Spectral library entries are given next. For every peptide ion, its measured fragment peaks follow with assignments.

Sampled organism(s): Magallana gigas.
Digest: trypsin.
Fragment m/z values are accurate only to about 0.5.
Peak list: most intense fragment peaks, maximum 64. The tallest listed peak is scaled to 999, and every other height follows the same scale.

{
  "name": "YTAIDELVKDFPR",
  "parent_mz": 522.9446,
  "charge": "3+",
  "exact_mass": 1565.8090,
  "peakList": {"192.1": 55, "237.1": [54, "a2"], "247.1": 14, "265.2": [63, "b2"], "318.2": 17, "419.3": 13, "438.0": 10, "479.5": 10, "496.6": 11, "502.3": [27, "y8(2+)"], "503.0": 11, "504.2": 19, "505.2": 31, "506.2": 14, "511.5": 26, "514.0": 14, "516.0": 15, "517.0": 16, "559.9": [62, "y9(2+)"], "565.5": 33, "566.3": 11, "616.5": [110, "y10(2+)"], "617.3": 12, "622.0": 19, "652.0": [999, "y11(2+)"], "652.9": 69, "686.5": 13, "702.5": [131, "y12(2+)"], "703.4": 15, "707.6": 126, "708.3": 13}
}
Confidence in the match: 99%

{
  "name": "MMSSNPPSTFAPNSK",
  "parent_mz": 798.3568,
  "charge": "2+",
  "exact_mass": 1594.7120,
  "peakList": {"293.3": 39, "391.2": 45, "395.2": 38, "408.3": 54, "409.3": 44, "445.3": [217, "y4"], "475.3": 56, "502.3": 60, "516.3": [183, "y5"], "523.4": [160, "y10(2+)"], "533.2": [94, "b5-H2O"], "534.2": 67, "537.2": 113, "538.3": 168, "551.2": [132, "b5"], "552.3": [44, "b5 M+1"], "585.4": 65, "608.4": 53, "651.4": 49, "654.6": 53, "655.5": 60, "663.4": [85, "y6"], "667.5": [104, "y13(2+)"], "692.6": 60, "697.1": 67, "707.5": 70, "733.0": [60, "y14(2+)"], "757.1": 40, "761.2": 50, "764.4": [49, "y7"], "765.6": 143, "771.6": 44, "775.7": 38, "779.5": 225, "780.5": 222, "781.4": 87, "786.6": 41, "788.7": 293, "789.6": 240, "893.4": 50, "894.4": 56, "898.4": 58, "948.5": [137, "y9"], "949.6": [73, "y9 M+1"], "960.6": 118, "961.5": 71, "994.5": 64, "995.4": 63, "996.5": 50, "1009.4": 52, "1010.5": 49, "1045.5": [999, "y10"], "1046.5": [440, "y10 M+1"], "1047.6": 61, "1063.6": 46, "1080.4": [53, "b10"], "1133.5": [45, "b11-H2O"], "1134.5": [62, "b11-NH3"], "1151.5": [100, "b11"], "1152.5": [46, "b11 M+1"], "1159.6": [94, "y11"], "1210.5": 41, "1309.7": 39, "1333.6": [48, "y13"]}
}
Confidence in the match: 90%